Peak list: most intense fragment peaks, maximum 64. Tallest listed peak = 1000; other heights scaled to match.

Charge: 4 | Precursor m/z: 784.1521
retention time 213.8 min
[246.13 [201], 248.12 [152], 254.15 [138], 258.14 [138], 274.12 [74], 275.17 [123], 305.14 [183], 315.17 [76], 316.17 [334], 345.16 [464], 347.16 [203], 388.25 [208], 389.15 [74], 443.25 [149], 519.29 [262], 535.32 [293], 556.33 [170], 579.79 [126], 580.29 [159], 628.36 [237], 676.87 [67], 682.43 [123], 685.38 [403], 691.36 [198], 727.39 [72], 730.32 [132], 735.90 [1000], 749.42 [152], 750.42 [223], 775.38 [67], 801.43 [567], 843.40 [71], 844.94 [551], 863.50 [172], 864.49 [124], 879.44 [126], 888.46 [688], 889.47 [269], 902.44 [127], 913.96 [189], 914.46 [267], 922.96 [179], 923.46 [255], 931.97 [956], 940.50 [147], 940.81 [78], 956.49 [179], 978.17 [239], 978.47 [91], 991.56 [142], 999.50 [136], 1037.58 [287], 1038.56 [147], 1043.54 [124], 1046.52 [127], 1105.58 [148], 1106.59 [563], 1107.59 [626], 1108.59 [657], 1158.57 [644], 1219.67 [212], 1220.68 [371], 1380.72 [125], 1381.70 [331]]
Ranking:
  AMIIDKLEEDISSSMTNSTAASRPPVTLR - strong
Mods: none
Molecular formula: C131H225N37O47S2
Error: -0.1 ppm
Intensity explained: 42%
Organism: Homo sapiens
Precursor neutral mass: 3132.579 Da
Fragment matches: 735.90 = y14^2, 931.97 = y18^2, 888.46 = y17^2, 1158.57 = b10, 801.43 = y15^2, 844.94 = y16^2, 685.38 = y13^2, 316.17 = b3, 923.46 = y18-NH3^2, 628.36 = y12^2, 922.96 = y18-H2O^2, 580.29 = b10^2+i, 902.44 = y25^3, 579.79 = b10^2, 879.44 = y17-H2O^2, 1043.54 = b9, 682.43 = y6, 727.39 = y14-NH3^2, 676.87 = y13-NH3^2

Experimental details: The sample analysed here came from Homo sapiens. Recorded for this sample: strain: K562; treatment: none (nuclear proteome); extract: nuclear extract, FASP digest; method: label-free, SAX fractionation; fraction: SAX pH 6. Precursor fragmentation: HCD.